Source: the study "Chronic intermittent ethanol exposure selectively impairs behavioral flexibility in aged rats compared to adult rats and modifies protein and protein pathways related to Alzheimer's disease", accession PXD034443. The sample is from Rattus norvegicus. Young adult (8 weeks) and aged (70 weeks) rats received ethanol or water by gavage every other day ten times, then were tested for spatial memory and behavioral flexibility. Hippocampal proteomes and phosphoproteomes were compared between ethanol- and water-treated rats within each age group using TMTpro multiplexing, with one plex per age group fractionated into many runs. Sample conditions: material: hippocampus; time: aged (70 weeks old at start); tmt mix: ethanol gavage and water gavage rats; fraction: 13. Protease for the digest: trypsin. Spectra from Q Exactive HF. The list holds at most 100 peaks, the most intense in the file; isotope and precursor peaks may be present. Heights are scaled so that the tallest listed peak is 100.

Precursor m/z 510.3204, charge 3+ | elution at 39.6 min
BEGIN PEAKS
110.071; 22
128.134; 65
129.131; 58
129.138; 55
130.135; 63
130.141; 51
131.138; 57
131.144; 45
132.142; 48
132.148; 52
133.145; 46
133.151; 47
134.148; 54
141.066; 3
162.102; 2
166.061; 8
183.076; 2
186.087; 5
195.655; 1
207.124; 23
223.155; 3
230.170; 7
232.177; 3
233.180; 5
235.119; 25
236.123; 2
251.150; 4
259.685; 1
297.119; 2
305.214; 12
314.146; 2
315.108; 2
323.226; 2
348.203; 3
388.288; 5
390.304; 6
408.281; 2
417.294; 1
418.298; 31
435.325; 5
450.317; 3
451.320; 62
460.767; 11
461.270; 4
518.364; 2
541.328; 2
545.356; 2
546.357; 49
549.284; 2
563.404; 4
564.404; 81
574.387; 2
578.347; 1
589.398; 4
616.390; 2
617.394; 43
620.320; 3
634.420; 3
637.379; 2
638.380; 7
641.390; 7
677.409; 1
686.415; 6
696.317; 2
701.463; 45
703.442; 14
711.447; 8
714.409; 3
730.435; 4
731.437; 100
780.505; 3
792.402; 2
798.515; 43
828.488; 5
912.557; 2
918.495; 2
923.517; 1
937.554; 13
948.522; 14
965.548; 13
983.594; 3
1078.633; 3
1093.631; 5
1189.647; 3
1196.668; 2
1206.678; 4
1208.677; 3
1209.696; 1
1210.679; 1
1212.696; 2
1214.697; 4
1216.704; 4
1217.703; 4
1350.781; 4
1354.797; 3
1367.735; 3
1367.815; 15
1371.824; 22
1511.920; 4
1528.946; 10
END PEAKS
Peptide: (+304.21)-LQANPHLK(+304.21), 99%
Modified residues: a TMTpro tag on the N-terminus and a TMTpro tag on K8
Calculated mass: 1527.9382 Da
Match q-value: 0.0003
Marked peaks: b4 at 731.44; y2 at 564.40; reporter ion at 128.13; reporter ion at 130.14; y1 at 451.32; reporter ion at 129.13; reporter ion at 131.14; reporter ion at 129.14; reporter ion at 134.15; reporter ion at 132.15; reporter ion at 130.14; b2 at 546.36; reporter ion at 132.14; reporter ion at 133.15; reporter ion at 133.15; reporter ion at 131.14; y3 at 701.46; b3 at 617.39; y4 at 798.52; b1 at 418.30; internal PH at 235.12; internal PH-CO at 207.12; Imm-H at 110.07; b6-NH3 at 948.52; a4 at 703.44; a6 at 937.55; b6 at 965.55; whole tag at 305.21; p at 1528.95; a1 at 390.30; b5 at 828.49; internal AN at 186.09; a3 at 589.40; internal HL at 251.15; b4-NH3 at 714.41; y4-H2O at 780.51; y6 at 983.59; b7 at 1078.63; internal HL-CO at 223.16; internal PHL at 348.20; a2 at 518.36; internal QAN at 314.15; y5 at 912.56; internal PH iso1 at 236.12